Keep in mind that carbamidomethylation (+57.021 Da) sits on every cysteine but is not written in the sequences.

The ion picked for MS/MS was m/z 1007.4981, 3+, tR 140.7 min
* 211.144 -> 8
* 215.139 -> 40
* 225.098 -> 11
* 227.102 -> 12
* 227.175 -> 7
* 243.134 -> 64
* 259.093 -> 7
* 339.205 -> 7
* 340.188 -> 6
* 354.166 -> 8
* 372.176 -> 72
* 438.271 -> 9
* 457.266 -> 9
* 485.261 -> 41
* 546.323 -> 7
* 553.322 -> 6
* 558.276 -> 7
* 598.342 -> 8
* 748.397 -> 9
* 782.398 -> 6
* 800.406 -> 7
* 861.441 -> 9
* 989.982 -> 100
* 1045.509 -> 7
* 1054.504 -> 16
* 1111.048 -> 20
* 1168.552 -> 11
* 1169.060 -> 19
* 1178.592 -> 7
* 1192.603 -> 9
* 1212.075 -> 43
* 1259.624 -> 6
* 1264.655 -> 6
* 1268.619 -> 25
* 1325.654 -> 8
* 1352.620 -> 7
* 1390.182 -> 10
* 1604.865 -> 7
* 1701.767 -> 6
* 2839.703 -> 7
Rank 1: LEEILSDLEPCPEFRPQSANPFYLR, 99%
Elemental formula: C136H206N34O42S
Explained intensity: 83%
Bond coverage: 12 of 24
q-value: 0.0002
Observed mass: 3019.472 Da
Order taken from the database: L1-E2, P10-C11, P12-E13, F14-R15, P16-P21, F22-R25
Annotation: a2 215.14 | int EP 227.10 | int IL 227.18 | b2 243.13 | int EE 259.09 | int LEP 340.19 | b3-H2O 354.17 | b3 372.18 | a4 457.27 | b4 485.26 | b5 598.34 | y12 2+ 748.40 | b7-H2O 782.40 | b7 800.41 | y14 2+ 861.44 | y16 2+ 989.98 | y17-H2O 2+ 1045.51 | y17 2+ 1054.50 | y18 2+ 1111.05 | y19 2+ 1168.55 | y19 2+ isotope 1169.06 | y10 1192.60 | b21 2+ 1212.08 | y21-H2O 2+ 1259.62 | y21 2+ 1268.62

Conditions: The sample under study is from Sparus aurata. The proteins were cleaved with trypsin. MS used: Q Exactive.